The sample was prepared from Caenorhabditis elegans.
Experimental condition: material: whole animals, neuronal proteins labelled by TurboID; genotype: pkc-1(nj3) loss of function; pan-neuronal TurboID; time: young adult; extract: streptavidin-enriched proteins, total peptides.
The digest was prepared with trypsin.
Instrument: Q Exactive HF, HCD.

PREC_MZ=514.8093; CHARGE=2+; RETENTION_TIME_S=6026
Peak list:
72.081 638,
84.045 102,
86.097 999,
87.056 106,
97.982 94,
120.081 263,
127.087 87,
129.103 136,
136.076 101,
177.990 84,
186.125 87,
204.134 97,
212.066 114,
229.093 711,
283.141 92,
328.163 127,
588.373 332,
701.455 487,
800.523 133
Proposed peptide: NNVISIALGK
Estimated confidence: 90%
Modified residues: none; Chemical formula: C45H81N13O14; Precursor mass error: +1.4 ppm; Matched intensity: 83%; Bonds covered: 4 of 9; Protein match: Ribosome assembly factor mrt4 (CELE_F10E7.5, Q19302); Organism: Caenorhabditis elegans; Precursor neutral mass: 1027.604 Da; Order not fixed by the main ion series: S5-L8, G9-K10
Fragment matches: imm V (72.081); imm L/I (86.097); a1 (87.056); y1-H2O (129.103); y2-H2O (186.125); y2 (204.134); b2-NH3 (212.066); b2 (229.093); b3 (328.163); y6 (588.373); y7 (701.455); y8 (800.523)